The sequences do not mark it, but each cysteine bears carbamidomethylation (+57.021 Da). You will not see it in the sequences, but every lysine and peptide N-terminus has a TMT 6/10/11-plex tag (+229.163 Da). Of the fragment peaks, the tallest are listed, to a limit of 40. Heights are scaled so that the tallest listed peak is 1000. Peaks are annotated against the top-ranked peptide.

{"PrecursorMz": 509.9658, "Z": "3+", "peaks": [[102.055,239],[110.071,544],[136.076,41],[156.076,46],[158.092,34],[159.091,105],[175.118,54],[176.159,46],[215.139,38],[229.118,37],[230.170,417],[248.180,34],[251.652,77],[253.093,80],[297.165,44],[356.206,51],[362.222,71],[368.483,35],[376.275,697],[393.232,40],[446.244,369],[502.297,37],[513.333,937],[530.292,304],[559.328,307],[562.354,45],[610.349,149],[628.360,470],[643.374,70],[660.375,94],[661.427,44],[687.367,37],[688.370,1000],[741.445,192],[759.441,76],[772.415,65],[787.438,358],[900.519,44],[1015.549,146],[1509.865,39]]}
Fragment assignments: 376.275 (y1); 513.333 (y2); 628.360 (y3); 741.445 (y4); 446.244 (b2); 559.328 (b3); 688.370 (b4); 787.438 (b5); 900.519 (b6); 1015.549 (b7); 610.349 (y3-H2O); 362.222 (y4-H2O++); 660.375 (a4); 759.441 (a5); 229.118 (internal DI); 253.093 (internal DH); 102.055 (immonium E); 110.071 (immonium H); 230.170 (cleaved tag)
Peptide matches:
  TDIEVLDHK, 0.99
Mods: only the fixed ones
Formula: C62[13C]8H116N14[15N]2O21
Calculated mass: 1526.8710 Da
Error: +3.0 ppm
Matched intensity: 83%
Backbone bonds with an ion: 7 of 8
From protein: Poly [ADP-ribose] polymerase (NEMVEDRAFT_v1g88355, A7RNW1)
Location: 753-761

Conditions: The sample originates from Nematostella vectensis. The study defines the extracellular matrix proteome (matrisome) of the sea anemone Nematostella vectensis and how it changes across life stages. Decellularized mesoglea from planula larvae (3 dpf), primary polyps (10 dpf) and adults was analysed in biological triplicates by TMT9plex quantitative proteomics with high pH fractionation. Experimental condition: material: decellularized mesoglea (extracellular matrix). Digest: trypsin. Instrument: Q Exactive.